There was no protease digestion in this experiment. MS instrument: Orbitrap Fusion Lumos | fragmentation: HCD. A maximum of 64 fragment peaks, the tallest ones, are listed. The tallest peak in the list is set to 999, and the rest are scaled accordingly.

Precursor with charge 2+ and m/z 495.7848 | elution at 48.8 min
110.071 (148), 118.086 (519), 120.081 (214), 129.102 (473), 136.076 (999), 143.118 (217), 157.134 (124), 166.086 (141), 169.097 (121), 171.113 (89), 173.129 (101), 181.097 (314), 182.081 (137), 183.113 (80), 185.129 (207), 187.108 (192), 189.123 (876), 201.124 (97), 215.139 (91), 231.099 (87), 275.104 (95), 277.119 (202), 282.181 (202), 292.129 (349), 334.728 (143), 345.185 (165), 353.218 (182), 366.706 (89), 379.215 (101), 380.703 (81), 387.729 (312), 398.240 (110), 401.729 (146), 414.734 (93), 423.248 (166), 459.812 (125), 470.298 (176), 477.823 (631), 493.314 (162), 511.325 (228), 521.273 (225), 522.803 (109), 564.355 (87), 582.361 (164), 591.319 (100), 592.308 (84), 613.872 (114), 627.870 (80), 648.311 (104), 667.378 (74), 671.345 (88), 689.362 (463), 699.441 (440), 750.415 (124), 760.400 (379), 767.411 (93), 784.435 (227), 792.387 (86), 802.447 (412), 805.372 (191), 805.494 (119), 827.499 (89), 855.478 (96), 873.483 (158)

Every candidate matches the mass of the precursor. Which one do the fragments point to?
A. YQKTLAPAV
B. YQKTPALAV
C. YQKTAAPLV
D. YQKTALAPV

Result: B, YQKTPALAV. The counts of b and y ions that match are 10 for A, 12 for B, 10 for C and 9 for D.

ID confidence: confident, 99%
Marked peaks: 118.086 = y1, 136.076 = imm Y, 157.134 = internal AL-CO, 169.097 = internal PA, 171.113 = y2-H2O, 185.129 = internal AL, 189.123 = y2, 275.104 = b2-NH3, 282.181 = internal PAL, 292.129 = b2, 345.185 = b6^2, 353.218 = internal PALA, 398.240 = internal KTPA, 401.729 = b7^2, 470.298 = y5, 521.273 = b4, 689.362 = b6, 699.441 = y7, 784.435 = b7-H2O, 802.447 = b7, 827.499 = y8, 855.478 = b8-H2O, 873.483 = b8